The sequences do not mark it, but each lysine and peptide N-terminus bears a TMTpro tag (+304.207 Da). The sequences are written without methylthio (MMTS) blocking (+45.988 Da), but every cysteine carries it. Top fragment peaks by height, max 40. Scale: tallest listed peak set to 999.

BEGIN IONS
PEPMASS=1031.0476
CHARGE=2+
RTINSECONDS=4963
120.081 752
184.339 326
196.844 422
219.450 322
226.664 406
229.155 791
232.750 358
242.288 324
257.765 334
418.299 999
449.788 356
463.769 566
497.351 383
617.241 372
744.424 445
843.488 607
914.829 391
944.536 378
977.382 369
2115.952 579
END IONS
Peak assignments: 120.08 (immonium F), 229.16 (y2), 418.30 (b1), 744.42 (b4), 843.49 (b5), 944.54 (b6)
Likeliest peptide: LPDNVTFEEGALIEPL (confidence 85%)
Monoisotopic mass: 2060.1002 Da | Precursor error: -9.5 ppm | Backbone bonds with an ion: 5 of 15 | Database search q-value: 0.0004 | Taxon: Homo sapiens | Cleavage: one end was not made by the enzyme

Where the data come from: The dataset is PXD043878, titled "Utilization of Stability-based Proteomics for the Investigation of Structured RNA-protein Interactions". Sample source (organism): Homo sapiens. Digested with trypsin. Mass spectrometer Orbitrap Exploris 480, fragmentation HCD.